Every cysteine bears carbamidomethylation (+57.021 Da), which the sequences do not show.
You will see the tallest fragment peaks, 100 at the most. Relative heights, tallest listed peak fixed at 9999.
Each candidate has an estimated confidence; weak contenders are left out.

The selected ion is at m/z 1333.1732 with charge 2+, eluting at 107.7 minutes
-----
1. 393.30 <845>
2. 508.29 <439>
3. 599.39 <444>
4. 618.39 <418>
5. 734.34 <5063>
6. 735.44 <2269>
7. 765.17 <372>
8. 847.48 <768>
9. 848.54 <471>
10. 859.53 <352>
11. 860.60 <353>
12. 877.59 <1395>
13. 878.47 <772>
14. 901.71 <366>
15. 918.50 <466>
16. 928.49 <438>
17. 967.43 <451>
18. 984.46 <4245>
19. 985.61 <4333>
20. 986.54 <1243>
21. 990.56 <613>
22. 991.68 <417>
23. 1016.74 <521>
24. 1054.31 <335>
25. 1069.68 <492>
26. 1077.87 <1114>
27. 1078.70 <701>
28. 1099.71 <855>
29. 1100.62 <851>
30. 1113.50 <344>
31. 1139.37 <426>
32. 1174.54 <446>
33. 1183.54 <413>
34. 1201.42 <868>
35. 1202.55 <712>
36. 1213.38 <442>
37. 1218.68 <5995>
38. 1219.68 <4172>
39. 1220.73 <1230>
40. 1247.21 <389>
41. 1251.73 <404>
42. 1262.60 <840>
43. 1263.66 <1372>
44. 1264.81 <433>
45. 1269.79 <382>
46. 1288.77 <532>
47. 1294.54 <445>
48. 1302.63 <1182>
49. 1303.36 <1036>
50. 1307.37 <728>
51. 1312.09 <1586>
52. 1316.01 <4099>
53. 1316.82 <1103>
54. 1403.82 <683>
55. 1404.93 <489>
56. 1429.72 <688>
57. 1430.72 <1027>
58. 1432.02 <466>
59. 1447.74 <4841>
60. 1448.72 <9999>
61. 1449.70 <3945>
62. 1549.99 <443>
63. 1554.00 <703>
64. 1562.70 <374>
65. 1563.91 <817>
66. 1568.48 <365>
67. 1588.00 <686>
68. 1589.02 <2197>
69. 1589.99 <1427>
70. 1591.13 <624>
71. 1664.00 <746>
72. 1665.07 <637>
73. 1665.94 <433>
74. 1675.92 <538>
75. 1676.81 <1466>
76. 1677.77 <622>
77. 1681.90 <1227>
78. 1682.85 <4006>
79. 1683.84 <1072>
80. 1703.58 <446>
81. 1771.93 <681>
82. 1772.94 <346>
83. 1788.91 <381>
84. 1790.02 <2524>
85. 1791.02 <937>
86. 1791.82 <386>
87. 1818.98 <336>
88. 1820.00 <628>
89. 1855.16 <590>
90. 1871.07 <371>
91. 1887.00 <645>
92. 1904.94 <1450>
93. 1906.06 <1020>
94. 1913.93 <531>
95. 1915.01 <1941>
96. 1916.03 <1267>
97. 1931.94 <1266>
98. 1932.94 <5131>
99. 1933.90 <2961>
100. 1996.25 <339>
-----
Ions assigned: 1218.68 b11; 734.34 y6; 1447.74 y12; 984.46 y8; 1219.68 b11 isotope; 735.44 y6 isotope; 1915.01 b17-NH3; 877.59 b8; 1916.03 b17-NH3 isotope; 1931.94 b17; 1681.90 b15; 1430.72 y12-NH3; 1099.71 y9; 393.30 y3; 1262.60 y10; 878.47 b8 isotope; 847.48 y7; 1429.72 y12-H2O; 1403.82 b13; 1771.93 y15-NH3; 1887.00 y16-NH3; 990.56 b9; 1675.92 y14; 1913.93 b17-H2O; 1404.93 b13 isotope; 848.54 y7 isotope; 967.43 y8-NH3; 508.29 y4; 991.68 b9 isotope; 1788.91 y15; 1562.70 y13; 859.53 b8-H2O; 1772.94 y15-NH3 isotope; 1818.98 b16
Top hit: TTVANFKDILDGKYDHIPEDAFR
P(correct): 99%
Close rivals: none in contention
Precursor mass error: +5.1 ppm | Bond coverage: 11 of 22 | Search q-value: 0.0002 | Protein: ATP synthase subunit beta (atpD, A6QIU7) | Position in protein: 429-451 | Species: Staphylococcus aureus | Measured neutral mass: 2664.332 Da | Order not shown by the fragments: T1-D8, G12-K13, P18-E19, A21-R23

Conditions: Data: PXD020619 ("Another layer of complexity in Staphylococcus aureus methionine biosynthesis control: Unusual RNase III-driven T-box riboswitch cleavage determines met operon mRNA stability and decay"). Origin (species): Staphylococcus aureus subsp. aureus str. Newman. Recorded for this sample: strain: Newman; material: cells; medium: chemically defined medium without methionine; treatment: methionine addition after methionine deprivation; dose: 10 mM methionine; time: 60 min after methionine addition; method: Orbitrap Elite, label-free. Proteins were cut into peptides with trypsin. Fragmentation was carried out by CID. Low-resolution MS/MS; allow 0.5 m/z on fragment masses.